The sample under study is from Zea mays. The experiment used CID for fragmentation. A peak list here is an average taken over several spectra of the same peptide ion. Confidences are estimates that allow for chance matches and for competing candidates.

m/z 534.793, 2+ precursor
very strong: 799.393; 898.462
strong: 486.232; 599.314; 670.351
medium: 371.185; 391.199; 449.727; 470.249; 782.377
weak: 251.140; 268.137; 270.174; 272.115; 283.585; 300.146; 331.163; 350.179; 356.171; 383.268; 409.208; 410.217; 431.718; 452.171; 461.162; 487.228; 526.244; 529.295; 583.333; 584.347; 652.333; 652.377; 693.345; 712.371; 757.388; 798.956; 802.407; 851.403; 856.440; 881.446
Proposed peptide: AVVEAIHSSR, probability 0.99
PTMs: none
Monoisotopic mass: 1067.5724 Da
Matched intensity: 74%
Backbone bonds with an ion: 5 of 9
Order not fixed by the main ion series: A1-V2, H7-R10
Matched peaks: y(4) 486.232, y(5) 599.314, y(6) 670.351, y(7) 799.393, y(8) 898.462, y(8)(2+) 449.727, b(3) 270.174, b(5) 470.249, b(6) 583.333, y(3)-18 331.163, y(6)-18 652.333, y(7)-17 782.377, y(7)-18(2+) 391.199, y(8)-17 881.446, internal-VEA 300.146, internal-AIHS 409.208, y(4) isotope 487.228